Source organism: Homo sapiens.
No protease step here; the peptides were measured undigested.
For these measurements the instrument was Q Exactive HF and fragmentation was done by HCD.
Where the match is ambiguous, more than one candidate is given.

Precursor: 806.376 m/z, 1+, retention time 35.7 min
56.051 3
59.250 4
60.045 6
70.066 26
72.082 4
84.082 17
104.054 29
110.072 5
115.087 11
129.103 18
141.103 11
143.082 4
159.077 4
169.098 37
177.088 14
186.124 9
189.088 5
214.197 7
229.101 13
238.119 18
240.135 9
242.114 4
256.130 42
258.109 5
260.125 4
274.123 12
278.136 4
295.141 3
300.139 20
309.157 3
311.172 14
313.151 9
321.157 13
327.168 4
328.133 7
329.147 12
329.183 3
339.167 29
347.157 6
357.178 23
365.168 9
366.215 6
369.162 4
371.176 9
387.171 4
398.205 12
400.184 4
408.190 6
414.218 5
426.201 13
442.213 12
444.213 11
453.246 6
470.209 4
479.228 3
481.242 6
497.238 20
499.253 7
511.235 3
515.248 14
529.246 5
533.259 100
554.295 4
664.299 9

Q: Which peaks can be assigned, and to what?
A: 177.09 y2 +SA | 278.14 y3 +T | 365.17 y4 +S | 533.26 y6 +PA | 664.30 y7 +M | 143.08 b2 +AA | 274.12 b3 +M | 371.18 b4 +P | 442.21 b5 +A | 529.25 b6 +S | 159.08 y2-H2O | 260.13 y3-H2O | 347.16 y4-H2O | 515.25 y6-H2O | 511.24 b6-H2O | 115.09 a2 | 414.22 a5 | 238.12 internal PAS-H2O | 256.13 internal PAS | 300.14 internal AMP | 357.18 internal PAST | 387.17 internal MPAS | 444.21 internal PASTS | 60.05 immonium S | 70.07 immonium P | 104.05 immonium M

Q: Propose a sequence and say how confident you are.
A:
* AAMPASTSA [0.99]